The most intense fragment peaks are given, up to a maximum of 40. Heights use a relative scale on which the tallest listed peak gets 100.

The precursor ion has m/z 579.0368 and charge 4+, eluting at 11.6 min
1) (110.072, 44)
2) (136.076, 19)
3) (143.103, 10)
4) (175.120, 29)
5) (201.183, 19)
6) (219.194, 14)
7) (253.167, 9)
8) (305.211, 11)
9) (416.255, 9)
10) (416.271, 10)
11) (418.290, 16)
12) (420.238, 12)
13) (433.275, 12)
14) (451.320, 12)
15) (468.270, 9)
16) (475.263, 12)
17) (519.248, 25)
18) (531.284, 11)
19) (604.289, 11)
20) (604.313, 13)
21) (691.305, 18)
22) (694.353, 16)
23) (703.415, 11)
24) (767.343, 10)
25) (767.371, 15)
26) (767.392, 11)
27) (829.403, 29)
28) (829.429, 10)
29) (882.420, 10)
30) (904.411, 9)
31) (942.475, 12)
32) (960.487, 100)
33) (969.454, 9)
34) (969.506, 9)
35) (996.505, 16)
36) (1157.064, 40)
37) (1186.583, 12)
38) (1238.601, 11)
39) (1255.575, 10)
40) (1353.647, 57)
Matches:
* (+304.21)-YRNEELEN(+0.98)LRGDGTGER [0.60]
* (+304.21)-YRNEELENLRGDGTGER selected as M+1 [0.10]
The 1 Da shift has two readings: isotope or deamidation.
Precursor neutral mass: 2312.118 Da
Fragment matches (first sequence): 136.076 Y immonium, 175.120 y(1), 305.211 tag ion, 468.270 b(1), 519.248 y(5), 691.305 y(7), 829.403 y(8)-H2O, 942.475 y(9)-H2O, 960.487 y(9), 996.505 b(5), 1353.647 b(8)

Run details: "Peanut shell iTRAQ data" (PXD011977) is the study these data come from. Sample: Arachis hypogaea. Sample details: run type: fraction series; material: shell; extract: high-pH reversed-phase peptide fraction; itraq channels: mixed treatment conditions. Protease: trypsin. Spectra were acquired on TripleTOF 5600.